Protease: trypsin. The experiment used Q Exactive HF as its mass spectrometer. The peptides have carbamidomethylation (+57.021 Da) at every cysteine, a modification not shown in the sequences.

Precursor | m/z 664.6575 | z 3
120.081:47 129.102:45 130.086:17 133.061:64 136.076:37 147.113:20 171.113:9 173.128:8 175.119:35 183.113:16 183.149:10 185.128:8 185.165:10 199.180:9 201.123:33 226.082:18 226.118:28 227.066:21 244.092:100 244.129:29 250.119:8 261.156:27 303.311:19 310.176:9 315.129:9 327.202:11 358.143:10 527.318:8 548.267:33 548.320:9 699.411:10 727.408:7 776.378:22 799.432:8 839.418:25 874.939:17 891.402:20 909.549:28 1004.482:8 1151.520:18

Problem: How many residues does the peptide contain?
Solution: Residue count: 18.

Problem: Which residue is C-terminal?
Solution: Lysine [K].

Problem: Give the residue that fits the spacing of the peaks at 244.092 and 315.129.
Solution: With a residue mass of 71.037, alanine (A) matches the gap of 71.037.

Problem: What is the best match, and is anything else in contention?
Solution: DQAGIDKIM(ox)IDLDGTENK
Confidence in the match: very strong, 99%

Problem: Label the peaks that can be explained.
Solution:
mz,ion
244.092,b2
129.102,y1-H2O
548.267,y5
244.129,y2-NH3
261.156,y2
839.418,y15^2
776.378,y7
227.066,b2-NH3
147.113,y1
891.402,y8
1151.520,y10
226.082,b2-H2O
130.086,y1-NH3
874.939,y16^2
315.129,b3
171.113,int. GI
1004.482,y9

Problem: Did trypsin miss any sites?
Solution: After K7; 1 in total.